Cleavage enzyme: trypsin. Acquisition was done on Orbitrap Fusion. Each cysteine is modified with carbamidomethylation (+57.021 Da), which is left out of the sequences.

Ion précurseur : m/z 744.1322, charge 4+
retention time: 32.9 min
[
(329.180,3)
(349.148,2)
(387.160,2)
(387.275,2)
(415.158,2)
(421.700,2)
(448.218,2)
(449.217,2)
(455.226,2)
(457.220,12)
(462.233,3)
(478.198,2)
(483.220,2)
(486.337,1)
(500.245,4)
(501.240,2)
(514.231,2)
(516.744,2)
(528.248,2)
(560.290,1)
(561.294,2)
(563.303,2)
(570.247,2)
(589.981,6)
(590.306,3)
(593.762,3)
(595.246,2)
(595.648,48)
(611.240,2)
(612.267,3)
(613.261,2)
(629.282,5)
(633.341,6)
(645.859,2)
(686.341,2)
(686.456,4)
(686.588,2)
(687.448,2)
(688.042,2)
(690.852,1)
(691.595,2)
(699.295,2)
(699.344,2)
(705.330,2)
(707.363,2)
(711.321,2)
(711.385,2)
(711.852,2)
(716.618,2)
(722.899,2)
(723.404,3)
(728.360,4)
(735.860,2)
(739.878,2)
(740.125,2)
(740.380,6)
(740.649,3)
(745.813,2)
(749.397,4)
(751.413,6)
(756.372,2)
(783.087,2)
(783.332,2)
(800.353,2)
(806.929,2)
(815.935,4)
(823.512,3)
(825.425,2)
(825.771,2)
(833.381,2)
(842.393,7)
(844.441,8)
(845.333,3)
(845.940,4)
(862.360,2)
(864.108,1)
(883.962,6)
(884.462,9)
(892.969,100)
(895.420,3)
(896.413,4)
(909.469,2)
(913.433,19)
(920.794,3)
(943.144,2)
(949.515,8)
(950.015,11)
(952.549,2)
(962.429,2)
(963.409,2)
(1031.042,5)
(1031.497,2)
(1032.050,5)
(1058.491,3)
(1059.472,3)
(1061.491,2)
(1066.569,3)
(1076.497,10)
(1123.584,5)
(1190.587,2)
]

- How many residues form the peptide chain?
  Peptide length = 27 residues.

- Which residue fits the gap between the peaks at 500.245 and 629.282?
  The separation is 129.037, consistent with glutamate (E) at residue mass 129.043.

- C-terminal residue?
  Arginine, R.

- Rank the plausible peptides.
  #1 LTNGNEVNAYIPGEGHNLQEHSIVLVR: 0.99

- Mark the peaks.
  329.180 -> b3; 349.148 -> internal NAY; 387.160 -> internal TNGN; 387.275 -> y3; 415.158 -> internal NGNE; 448.218 -> internal VNAY; 462.233 -> internal NAYI; 483.220 -> b5-NH3; 486.337 -> y4; 500.245 -> b5; 563.303 -> y15+++; 595.648 -> y16+++; 612.267 -> b6-NH3; 629.282 -> b6; 633.341 -> y17+++; 645.859 -> y11-NH3++; 686.456 -> y6; 711.321 -> b7-NH3; 711.385 -> y19+++; 722.899 -> y12++; 723.404 -> y12++ isotope; 728.360 -> b7; 739.878 -> prec-NH3++++; 740.125 -> prec-NH3++++ isotope; 740.380 -> prec-NH3++++ 2nd isotope; 749.397 -> y20+++; 751.413 -> y13++; 806.929 -> y14-H2O++; 815.935 -> y14++; 823.512 -> y7; 825.425 -> y22+++; 842.393 -> b8; 844.441 -> y15++; 883.962 -> y16-H2O++; 884.462 -> y16-NH3++; 892.969 -> y16++; 895.420 -> b9-H2O; 896.413 -> b9-NH3; 913.433 -> b9; 949.515 -> y17++; 950.015 -> y17++ isotope; 952.549 -> y8; 1031.042 -> y18++; 1058.491 -> b10-H2O; 1059.472 -> b10-NH3; 1066.569 -> y19++; 1076.497 -> b10; 1123.584 -> y20++

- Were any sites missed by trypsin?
  Count: 0.

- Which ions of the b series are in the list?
  b3, b5, b6, b7, b8, b9 and b10.